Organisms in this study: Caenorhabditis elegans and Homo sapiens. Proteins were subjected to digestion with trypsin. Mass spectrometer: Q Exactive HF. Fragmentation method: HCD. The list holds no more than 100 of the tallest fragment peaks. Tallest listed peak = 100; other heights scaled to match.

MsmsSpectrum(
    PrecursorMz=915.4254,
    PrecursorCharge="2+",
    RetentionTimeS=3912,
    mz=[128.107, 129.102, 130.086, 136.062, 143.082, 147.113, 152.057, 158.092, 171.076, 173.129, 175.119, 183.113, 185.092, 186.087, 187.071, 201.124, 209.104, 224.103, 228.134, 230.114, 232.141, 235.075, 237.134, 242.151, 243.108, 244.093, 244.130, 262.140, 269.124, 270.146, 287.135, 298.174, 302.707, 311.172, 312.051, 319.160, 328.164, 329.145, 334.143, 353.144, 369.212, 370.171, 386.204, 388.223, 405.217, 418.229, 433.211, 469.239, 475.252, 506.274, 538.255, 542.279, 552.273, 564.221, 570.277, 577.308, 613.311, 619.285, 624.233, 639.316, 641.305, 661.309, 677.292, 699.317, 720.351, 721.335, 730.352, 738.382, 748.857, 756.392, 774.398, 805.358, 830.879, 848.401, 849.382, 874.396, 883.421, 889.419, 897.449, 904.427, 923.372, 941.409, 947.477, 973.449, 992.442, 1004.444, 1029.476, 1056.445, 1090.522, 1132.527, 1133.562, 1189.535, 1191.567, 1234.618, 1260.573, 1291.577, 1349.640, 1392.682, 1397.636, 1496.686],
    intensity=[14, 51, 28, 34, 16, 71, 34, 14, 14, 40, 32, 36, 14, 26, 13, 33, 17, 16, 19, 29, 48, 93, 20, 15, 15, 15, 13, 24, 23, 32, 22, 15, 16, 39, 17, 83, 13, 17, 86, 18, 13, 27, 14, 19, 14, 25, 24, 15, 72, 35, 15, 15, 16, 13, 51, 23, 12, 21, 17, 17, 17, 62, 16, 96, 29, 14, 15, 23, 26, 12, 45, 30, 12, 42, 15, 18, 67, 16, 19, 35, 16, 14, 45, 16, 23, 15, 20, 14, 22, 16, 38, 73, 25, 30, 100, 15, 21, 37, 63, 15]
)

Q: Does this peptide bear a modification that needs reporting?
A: Yes, this peptide has oxidation on M2.

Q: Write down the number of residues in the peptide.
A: Residues: 18.

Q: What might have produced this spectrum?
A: SM[Oxidation]VVHAGQDDLGEGVGDK - 0.99

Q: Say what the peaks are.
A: 129.102 -> y(1)-H2O; 130.086 -> y(1)-NH3; 147.113 -> y(1); 158.092 -> int(GQ-CO); 171.076 -> b(2)-CH4SO; 186.087 -> int(GQ); 187.071 -> int(GE); 209.104 -> int(HA); 235.075 -> b(2); 237.134 -> int(VH); 244.093 -> int(QD); 244.130 -> y(2)-H2O; 262.140 -> y(2); 270.146 -> b(3)-CH4SO; 319.160 -> y(3); 329.145 -> int(GVGD); 334.143 -> b(3); 369.212 -> b(4)-CH4SO; 405.217 -> a(4); 418.229 -> y(4); 433.211 -> b(4); 475.252 -> y(5); 506.274 -> b(5)-CH4SO; 542.279 -> a(5); 570.277 -> b(5); 577.308 -> b(6)-CH4SO; 613.311 -> a(6); 641.305 -> b(6); 661.309 -> y(7); 699.317 -> y(14)^2+; 748.857 -> y(15)^2+; 756.392 -> y(8)-H2O; 774.398 -> y(8); 883.421 -> p-CH4SO^2+; 889.419 -> y(9); 941.409 -> b(9); 992.442 -> b(10)-CH4SO; 1004.444 -> y(10); 1056.445 -> b(10); 1132.527 -> y(11); 1189.535 -> y(12); 1260.573 -> y(13); 1397.636 -> y(14); 1496.686 -> y(15)